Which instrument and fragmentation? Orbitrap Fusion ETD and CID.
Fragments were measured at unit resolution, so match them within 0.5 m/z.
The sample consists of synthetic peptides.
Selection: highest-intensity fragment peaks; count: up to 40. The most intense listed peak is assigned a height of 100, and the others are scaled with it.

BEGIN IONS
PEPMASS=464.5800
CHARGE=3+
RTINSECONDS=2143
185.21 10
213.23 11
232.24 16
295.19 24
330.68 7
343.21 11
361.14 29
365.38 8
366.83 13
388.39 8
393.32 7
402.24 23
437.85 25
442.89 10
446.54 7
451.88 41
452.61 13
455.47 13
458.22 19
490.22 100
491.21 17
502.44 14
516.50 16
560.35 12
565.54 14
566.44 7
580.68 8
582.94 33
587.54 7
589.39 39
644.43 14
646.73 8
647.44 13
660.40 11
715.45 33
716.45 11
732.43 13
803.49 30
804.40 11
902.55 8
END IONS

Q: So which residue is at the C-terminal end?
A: Arginine, i.e. R.

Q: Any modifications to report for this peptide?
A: Nope.

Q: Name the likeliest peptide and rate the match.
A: {"VDKLFEAVEEGR": 0.99}

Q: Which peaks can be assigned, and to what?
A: 232.24 y(2); 295.19 y(5)++; 330.68 y(6)++; 343.21 b(3); 361.14 y(3); 366.83 b(6)++; 402.24 b(7)++; 442.89 b(8)-H2O++; 451.88 b(8)++; 490.22 y(4); 491.21 y(4) isotope; 516.50 b(9)++ or y(9)-H2O++; 589.39 y(5) or y(10)++; 646.73 y(11)++; 660.40 y(6); 732.43 b(6); 803.49 b(7); 804.40 b(7) isotope; 902.55 b(8)

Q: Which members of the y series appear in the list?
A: y2, y3, y4, y5, y6 and y11.

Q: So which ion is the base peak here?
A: The ion y(4) gives the peak at m/z 490.22; it corresponds to the last 4 residues (EEGR), charge 1+.

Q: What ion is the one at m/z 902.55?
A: m/z 902.55 is due to b(8), that is, the first 8 residues (VDKLFEAV), charge 1+.